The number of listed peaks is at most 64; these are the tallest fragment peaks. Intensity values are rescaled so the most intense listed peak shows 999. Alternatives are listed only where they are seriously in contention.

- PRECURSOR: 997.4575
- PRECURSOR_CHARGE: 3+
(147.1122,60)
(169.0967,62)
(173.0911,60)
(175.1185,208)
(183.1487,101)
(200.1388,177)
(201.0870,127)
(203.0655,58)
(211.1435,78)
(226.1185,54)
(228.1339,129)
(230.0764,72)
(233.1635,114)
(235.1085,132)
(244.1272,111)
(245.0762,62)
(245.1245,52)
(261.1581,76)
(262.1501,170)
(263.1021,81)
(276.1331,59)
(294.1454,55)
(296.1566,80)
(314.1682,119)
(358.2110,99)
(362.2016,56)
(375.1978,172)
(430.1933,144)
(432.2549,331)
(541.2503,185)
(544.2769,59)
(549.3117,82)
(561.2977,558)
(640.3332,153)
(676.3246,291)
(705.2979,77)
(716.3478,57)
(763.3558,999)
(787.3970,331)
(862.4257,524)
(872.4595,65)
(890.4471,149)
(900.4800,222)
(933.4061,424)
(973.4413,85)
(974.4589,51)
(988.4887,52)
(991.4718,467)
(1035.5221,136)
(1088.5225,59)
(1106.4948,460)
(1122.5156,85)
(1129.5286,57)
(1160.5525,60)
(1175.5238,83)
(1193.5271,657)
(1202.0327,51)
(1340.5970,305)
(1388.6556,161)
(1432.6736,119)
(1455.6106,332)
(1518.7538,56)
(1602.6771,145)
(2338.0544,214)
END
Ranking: {"KDDAPLFLNDTSAFDFSDEVSDEGLSR": "confident"}
Mods: none
Formula: C129H192N32O50
Explained intensity: 74%
Backbone bonds with an ion: 18 of 26
Source protein: Probable proton-coupled zinc antiporter SLC30A4 (Slc30a4, A0A9J7H320)
Protein positions: 16-42
Neutral mass: 2989.351 Da
Order taken from the database: K1-D2, D3-A4, P5-L6, N9-A13, G24-L25
Peak labels: [(169.0967, "internal-AP"), (175.1185, "y1"), (183.1487, "internal-PL-CO"), (200.1388, "internal-LN-CO"), (203.0655, "internal-SD"), (211.1435, "internal-PL"), (226.1185, "b2-H2O"), (228.1339, "internal-LN"), (230.0764, "internal-ND"), (233.1635, "internal-LF-CO"), (235.1085, "internal-FS"), (244.1272, "b2"), (245.0762, "internal-DE"), (245.1245, "y2-NH3"), (261.1581, "internal-LF"), (262.1501, "y2"), (263.1021, "internal-FD"), (358.2110, "y3-NH3"), (430.1933, "b4"), (432.2549, "y4"), (544.2769, "y5-NH3"), (561.2977, "y5"), (640.3332, "b6"), (676.3246, "y6"), (763.3558, "y7"), (787.3970, "b7"), (862.4257, "y8"), (900.4800, "b8"), (991.4718, "y9"), (1106.4948, "y10"), (1175.5238, "y11-H2O"), (1193.5271, "y11"), (1340.5970, "y12"), (1388.6556, "b13"), (1455.6106, "y13"), (1602.6771, "y14")]

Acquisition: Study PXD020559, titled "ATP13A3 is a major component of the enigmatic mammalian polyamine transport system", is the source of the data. Derived from Cricetulus griseus. Recorded for this sample: strain: CHO cells; material: cells; extract: membrane fraction. Digestion was done with trypsin. The instrument used was Q Exactive HF. Charge deconvolution was applied to those fragments whose charge was readable.